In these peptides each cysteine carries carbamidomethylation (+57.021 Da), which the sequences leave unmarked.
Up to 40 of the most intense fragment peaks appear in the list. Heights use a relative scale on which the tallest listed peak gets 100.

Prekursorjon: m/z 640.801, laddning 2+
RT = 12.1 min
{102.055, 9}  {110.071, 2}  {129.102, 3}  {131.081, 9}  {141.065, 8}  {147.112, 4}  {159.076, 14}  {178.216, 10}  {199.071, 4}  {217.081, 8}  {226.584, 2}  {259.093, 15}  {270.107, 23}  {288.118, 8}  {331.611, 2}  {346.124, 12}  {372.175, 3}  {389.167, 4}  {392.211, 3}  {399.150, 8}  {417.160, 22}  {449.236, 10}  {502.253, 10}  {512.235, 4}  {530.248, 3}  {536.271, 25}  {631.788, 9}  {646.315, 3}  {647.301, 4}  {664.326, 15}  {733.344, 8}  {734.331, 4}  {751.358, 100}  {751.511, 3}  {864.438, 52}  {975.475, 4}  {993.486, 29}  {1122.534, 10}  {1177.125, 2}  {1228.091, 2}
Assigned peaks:
  147.112 y1 +K
  392.211 y4 +GST
  449.236 y5 +G
  536.271 y6 +S
  664.326 y7 +Q
  751.358 y8 +S
  864.438 y9 +L
  993.486 y10 +E
  1122.534 y11 +E
  159.076 b2 +AS
  288.118 b3 +E
  417.160 b4 +E
  530.248 b5 +L
  129.102 y1-H2O
  646.315 y7-H2O
  647.301 y7-NH3
  733.344 y8-H2O
  734.331 y8-NH3
  975.475 y10-H2O
  141.065 b2-H2O
  270.107 b3-H2O
  399.150 b4-H2O
  512.235 b5-H2O
  131.081 a2
  389.167 a4
  502.253 a5
  631.788 prec-H2O²⁺
  199.071 int(SE-H2O)
  217.081 int(SE)
  259.093 int(EE)
  346.124 int(SEE)
  372.175 int(EEL)
  102.055 imm E
Sequence: ASEELSQSGGSTK [very high]
Chemical formula: C50H85N15O24
Monoisotopic mass: 1279.5892 Da
Intensity explained: 95%
Backbone bonds with an ion: 9 of 12
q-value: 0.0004
Precursor neutral mass: 1279.587 Da
Specificity: one end was not made by the enzyme

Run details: Recorded for this sample: run type: standard; material: synthetic tryptic peptide pool. Spectra were recorded on Orbitrap Fusion ETD using HCD fragmentation. Source: synthetic peptides.